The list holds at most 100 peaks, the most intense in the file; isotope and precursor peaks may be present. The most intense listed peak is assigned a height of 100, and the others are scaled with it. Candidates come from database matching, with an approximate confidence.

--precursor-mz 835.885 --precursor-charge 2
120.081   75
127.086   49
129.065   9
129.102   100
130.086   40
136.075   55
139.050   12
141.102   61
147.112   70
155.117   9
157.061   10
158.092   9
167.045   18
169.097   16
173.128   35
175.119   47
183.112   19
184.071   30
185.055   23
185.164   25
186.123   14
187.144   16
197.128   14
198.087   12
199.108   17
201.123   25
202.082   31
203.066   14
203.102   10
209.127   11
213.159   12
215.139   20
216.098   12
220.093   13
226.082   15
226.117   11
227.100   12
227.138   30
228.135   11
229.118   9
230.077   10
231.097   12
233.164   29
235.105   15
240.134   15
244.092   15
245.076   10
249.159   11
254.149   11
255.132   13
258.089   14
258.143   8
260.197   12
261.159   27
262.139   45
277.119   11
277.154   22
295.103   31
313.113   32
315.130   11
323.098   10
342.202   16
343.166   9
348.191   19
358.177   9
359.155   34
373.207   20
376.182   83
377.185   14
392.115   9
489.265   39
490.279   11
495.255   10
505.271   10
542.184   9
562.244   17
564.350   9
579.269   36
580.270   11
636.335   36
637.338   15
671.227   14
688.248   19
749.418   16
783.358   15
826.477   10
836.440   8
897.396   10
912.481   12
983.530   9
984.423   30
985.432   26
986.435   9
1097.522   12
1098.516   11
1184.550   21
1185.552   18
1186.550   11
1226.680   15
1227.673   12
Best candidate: [Formyl]-SSQNNEAYLFINDK - highly likely, 85%; else none of these - less likely, 15%
Monoisotopic mass: 1669.7584 Da; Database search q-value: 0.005; Precursor neutral mass: 1669.755 Da; Order taken from the database: S1-S2, Q3-E6
Peak labels:
mz,ion
147.112,y1
262.139,y2
376.182,y3
489.265,y4
636.335,y5
749.418,y6
912.481,y7
203.066,b2
688.248,b6
129.102,y1-H2O
130.086,y1-NH3
359.155,y3-NH3
185.055,b2-H2O
313.113,b3-H2O
542.184,b5-NH3
671.227,b6-NH3
315.130,int. NEA
348.191,int. AYL
120.081,immonium F
136.075,immonium Y
377.185,y3 13C
637.338,y5 13C

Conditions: Proteins were digested with trypsin. Fragmentation mode: HCD.